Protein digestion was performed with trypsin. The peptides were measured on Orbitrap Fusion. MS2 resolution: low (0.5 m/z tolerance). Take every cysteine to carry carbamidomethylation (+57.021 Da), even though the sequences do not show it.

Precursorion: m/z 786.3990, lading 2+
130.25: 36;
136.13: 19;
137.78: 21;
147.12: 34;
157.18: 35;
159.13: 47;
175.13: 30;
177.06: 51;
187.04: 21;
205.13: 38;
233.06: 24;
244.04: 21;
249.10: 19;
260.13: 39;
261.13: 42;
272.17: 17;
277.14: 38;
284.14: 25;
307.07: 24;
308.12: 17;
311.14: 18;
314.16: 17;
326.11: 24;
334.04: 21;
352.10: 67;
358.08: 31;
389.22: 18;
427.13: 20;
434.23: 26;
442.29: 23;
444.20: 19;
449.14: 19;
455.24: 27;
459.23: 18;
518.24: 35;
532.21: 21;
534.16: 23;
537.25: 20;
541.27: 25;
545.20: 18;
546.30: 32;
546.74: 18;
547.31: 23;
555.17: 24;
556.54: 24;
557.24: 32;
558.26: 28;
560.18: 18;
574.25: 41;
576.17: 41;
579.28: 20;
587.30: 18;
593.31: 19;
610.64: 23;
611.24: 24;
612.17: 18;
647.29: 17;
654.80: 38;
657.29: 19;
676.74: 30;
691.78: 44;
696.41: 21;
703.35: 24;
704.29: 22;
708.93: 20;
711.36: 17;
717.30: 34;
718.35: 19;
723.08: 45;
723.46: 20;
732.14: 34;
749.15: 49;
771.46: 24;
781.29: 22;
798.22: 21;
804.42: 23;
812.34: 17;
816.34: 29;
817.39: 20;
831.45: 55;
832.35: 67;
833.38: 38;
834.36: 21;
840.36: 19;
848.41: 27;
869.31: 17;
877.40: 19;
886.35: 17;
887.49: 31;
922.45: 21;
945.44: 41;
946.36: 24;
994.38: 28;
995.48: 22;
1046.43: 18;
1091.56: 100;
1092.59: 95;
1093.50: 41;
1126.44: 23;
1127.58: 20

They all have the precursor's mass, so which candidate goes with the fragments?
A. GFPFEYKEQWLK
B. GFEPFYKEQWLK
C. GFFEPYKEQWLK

The peptide is GFFEPYKEQWLK (C).

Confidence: confident, 99%
Interpreted peaks:
imm. Y: 136.13
y1: 147.12
imm. W: 159.13
a2: 177.06
b2-18: 187.04
b2: 205.13
y2: 260.13
b3-18: 334.04
b3: 352.10
y8^2+: 546.30
b5-18: 560.18
y4: 574.25
y5: 703.35
y6: 831.45
b7: 869.31
y7: 994.38
y7 isotope: 995.48
y8: 1091.56
b9: 1126.44
b9 isotope: 1127.58